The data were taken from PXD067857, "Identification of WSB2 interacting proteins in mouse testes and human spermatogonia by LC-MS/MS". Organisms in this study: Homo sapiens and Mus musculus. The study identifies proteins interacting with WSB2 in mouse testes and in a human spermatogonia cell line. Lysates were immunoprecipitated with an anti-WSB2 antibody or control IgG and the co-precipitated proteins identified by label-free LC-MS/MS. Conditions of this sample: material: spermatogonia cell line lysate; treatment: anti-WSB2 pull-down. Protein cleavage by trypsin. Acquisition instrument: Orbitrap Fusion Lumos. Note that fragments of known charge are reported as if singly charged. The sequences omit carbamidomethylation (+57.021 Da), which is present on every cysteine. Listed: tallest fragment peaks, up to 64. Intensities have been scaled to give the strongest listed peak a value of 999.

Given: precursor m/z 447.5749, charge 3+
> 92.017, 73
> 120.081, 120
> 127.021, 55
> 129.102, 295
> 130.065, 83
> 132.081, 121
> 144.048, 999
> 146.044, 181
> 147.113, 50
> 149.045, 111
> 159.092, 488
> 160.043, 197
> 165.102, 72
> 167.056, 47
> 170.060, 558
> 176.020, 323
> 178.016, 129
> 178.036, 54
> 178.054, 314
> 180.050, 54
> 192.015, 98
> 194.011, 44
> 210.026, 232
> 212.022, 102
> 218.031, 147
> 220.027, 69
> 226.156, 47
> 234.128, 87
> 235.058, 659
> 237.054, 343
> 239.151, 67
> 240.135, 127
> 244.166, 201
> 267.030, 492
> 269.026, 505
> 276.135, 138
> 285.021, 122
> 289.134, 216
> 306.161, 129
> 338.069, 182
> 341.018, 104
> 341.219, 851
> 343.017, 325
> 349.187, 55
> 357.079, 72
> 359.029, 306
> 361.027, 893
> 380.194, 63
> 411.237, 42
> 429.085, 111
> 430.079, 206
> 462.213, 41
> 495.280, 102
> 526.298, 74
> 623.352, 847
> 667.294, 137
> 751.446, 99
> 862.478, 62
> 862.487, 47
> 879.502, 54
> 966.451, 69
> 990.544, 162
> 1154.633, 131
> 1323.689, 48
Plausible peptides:
1. WFQQKPGQPPK, secure
Elemental formula: C64H93N17O15
Calculated monoisotopic mass: 1339.7037 Da
Bonds covered: 8 of 10
Observed mass: 1339.703 Da
Stretches of unproven order: F2-Q3, G7-Q8
Fragment ions: {"imm(F)": 120.08, "y1-H2O": 129.10, "y1": 147.11, "imm(W)": 159.09, "y2-H2O": 226.16, "y2": 244.17, "a2": 306.16, "y3": 341.22, "int(PGQP)": 380.19, "int(QKPG)": 411.24, "b3": 462.21, "y5": 526.30, "y6": 623.35, "y7": 751.45, "y8-NH3": 862.48, "y8": 879.50, "y9-NH3": 990.54, "y10": 1154.63}